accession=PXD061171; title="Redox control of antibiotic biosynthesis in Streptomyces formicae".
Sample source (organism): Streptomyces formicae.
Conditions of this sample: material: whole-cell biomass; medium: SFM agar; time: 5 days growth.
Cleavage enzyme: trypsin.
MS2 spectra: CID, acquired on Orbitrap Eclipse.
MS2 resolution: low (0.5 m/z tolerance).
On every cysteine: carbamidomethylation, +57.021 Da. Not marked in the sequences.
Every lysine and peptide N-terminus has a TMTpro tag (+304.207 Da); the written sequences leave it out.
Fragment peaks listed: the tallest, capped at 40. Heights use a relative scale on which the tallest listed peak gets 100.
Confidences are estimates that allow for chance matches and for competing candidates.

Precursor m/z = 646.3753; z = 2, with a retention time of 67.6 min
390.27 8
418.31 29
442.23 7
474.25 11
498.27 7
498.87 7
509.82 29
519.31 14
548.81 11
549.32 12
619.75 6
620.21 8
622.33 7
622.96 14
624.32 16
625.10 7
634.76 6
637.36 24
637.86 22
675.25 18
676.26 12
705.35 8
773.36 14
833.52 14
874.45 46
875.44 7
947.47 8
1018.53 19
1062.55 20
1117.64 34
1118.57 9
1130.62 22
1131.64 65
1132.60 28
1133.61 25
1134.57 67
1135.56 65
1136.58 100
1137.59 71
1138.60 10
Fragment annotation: y6 at 773.36, y7 +T at 874.45, b1 +L at 418.31, b2 +T at 519.31, b3 +W at 705.35, b4 +Q at 833.52, b5 +N at 947.47, b6 +A at 1018.53, b7 +V at 1117.64, y4-NH3 at 442.23, a1 at 390.27, parent-H2O++ at 637.36, y7 M+1 at 875.44, b7 M+1 at 1118.57
First choice: LTWQNAVR [near certain, 99%]
Monoisotopic mass: 1290.7369 Da
Precursor error: -0.7 ppm
Share of listed intensity explained: 26%
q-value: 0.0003
From protein: Putative dipeptidase (KY5_3220c, A0A291Q9J8)
Residues: 359-366
Precursor neutral mass: 1290.736 Da
Residues whose order the peaks leave open: none